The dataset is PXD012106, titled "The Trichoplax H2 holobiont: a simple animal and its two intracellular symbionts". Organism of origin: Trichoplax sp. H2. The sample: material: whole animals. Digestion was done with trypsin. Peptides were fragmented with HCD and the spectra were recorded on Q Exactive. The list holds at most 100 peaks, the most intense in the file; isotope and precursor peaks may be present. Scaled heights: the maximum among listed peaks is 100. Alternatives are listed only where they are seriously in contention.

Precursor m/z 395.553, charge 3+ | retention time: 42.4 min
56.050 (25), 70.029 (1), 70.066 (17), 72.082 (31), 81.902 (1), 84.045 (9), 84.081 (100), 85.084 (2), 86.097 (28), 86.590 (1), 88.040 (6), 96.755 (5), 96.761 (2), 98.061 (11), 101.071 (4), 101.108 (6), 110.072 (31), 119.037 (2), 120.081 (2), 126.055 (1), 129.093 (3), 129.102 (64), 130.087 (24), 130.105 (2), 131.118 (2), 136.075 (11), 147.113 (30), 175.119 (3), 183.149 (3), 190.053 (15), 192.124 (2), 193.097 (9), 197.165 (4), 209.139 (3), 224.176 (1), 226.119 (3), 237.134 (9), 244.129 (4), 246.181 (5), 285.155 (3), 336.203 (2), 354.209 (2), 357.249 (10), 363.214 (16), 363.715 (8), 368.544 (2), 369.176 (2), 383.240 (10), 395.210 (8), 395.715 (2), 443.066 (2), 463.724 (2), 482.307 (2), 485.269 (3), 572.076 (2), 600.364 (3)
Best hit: KIQDM(+15.99)AVHVK [secure, 98%]
Modifications: oxidation on M5
Monoisotopic mass: 1183.6383 Da
Explained intensity: 65%
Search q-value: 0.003
Ion assignments: [(84.08, "imm K-NH3"), (129.10, "y1-H2O"), (72.08, "imm V"), (110.07, "imm H"), (147.11, "y1"), (86.10, "imm L/I"), (130.09, "y1-NH3"), (383.24, "y3"), (84.05, "imm Q-NH3"), (101.11, "a1"), (88.04, "imm D"), (246.18, "y2"), (101.07, "imm Q"), (485.27, "b4"), (336.20, "internal-VHV"), (482.31, "y4"), (192.12, "y3++"), (130.11, "y1-H2O isotope"), (463.72, "y8-NH3++"), (85.08, "imm K-NH3 isotope"), (224.18, "b2-H2O")]